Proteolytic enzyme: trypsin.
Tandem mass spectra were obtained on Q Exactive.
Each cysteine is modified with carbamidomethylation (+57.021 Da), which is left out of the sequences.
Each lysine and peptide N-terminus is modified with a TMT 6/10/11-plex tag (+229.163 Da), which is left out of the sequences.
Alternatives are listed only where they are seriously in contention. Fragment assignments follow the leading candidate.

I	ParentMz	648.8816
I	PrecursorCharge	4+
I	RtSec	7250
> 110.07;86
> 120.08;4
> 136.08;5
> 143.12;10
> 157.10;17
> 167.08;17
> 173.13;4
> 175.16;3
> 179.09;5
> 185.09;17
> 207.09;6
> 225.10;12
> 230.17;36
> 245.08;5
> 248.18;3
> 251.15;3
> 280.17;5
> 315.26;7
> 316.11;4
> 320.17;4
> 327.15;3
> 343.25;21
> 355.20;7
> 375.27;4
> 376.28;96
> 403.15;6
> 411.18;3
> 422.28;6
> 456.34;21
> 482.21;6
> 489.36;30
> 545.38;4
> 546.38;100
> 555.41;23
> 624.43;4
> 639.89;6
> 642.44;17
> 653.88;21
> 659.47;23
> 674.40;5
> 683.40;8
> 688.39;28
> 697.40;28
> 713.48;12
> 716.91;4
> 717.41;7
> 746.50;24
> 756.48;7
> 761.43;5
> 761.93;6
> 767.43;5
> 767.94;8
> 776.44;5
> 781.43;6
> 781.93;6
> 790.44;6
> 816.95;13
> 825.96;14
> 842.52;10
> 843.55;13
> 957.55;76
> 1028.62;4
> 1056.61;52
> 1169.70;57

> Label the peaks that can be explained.
ion	m/z
y1 +K	376.28
y2 +I	489.36
y3 +G	546.38
y4 +L	659.47
y5 +S	746.50
y6 +P	843.55
y6++	422.28
b1 +I	343.25
b2 +L	456.34
b3 +V	555.41
b4 +S	642.44
b5 +A	713.48
b6 +E	842.52
b7 +D	957.55
b8 +V	1056.61
b9 +L	1169.70
b10++ +H	653.88
b11++ +S	697.40
b12++ +W	790.44
b13++ +A	825.96
b4-H2O	624.43
b11-H2O++	688.39
b12-H2O++	781.43
b13-H2O++	816.95
a1	315.26
a8	1028.62
internal-PS-CO	157.10
internal-PS-H2O	167.08
internal-PS	185.09
internal-HS-H2O	207.09
internal-HS	225.10
internal-ED	245.08
internal-LH	251.15
internal-AED	316.11
internal-AVPS	355.20
internal-SAED	403.15
internal-HSW	411.18
internal-HSWA	482.21
imm H	110.07
intact tag	230.17
b12-H2O++ isotope	781.93

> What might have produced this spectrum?
ILVSAEDVLHSWAVPSLGIK (near certain)

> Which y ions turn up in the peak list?
y1, y2, y3, y4, y5 and y6.